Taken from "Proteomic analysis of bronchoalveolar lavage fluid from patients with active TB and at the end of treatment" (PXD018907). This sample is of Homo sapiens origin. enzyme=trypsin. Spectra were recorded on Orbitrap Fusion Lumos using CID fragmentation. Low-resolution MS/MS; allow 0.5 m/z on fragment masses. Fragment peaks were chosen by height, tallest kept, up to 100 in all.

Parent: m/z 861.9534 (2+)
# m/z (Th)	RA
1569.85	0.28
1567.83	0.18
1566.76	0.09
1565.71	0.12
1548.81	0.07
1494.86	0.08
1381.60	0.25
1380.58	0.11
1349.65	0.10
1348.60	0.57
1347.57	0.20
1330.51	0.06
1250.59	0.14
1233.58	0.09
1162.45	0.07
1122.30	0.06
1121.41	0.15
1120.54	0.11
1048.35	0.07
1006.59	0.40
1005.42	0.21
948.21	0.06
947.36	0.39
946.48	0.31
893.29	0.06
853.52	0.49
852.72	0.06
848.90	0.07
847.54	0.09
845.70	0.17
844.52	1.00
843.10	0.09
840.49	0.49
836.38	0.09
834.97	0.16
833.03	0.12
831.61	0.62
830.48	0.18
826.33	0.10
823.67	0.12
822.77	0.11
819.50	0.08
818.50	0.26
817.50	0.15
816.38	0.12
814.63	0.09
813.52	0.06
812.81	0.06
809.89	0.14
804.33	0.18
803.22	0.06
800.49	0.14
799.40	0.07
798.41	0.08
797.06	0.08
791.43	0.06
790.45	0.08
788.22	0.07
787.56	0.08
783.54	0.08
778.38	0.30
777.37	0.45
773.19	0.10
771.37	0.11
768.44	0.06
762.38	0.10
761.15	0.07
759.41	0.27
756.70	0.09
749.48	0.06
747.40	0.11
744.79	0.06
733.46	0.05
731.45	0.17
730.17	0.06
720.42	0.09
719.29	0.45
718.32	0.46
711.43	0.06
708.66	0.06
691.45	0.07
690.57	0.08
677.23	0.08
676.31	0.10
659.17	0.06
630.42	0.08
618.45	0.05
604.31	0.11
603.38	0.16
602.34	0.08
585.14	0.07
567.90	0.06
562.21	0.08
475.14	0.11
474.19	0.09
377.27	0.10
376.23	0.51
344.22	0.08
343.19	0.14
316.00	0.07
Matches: {"(tmt)-IMEDLDTNADK(tmt)": 0.99}
Modifications: a TMT 6/10/11-plex tag on the N-terminus and a TMT 6/10/11-plex tag on K11 | Monoisotopic mass: 1721.8911 Da | Precursor error: +0.6 ppm | Matched intensity: 26% | Bond coverage: 8 of 10 | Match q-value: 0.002 | Source protein: Protein S100-A9 (S100A9, P06702) | Organism: Homo sapiens | Precursor neutral mass: 1721.892 Da | Termini: one end was not made by the enzyme | Order not fixed by the main ion series: M2-E3, A9-D10
Annotation:
ion	m/z
b1	343.19
y1	376.23
y1 M+1	377.27
b2 or y2-NH3	474.19
y3	562.21
b3	603.38
y4	676.31
b4	718.32
y5-H2O	759.41
y5	777.37
b5-H2O	813.52
b5	831.61
b6	946.48
y7	1005.42
y8	1120.54
b10-NH3	1330.51
b10	1347.57
y10	1380.58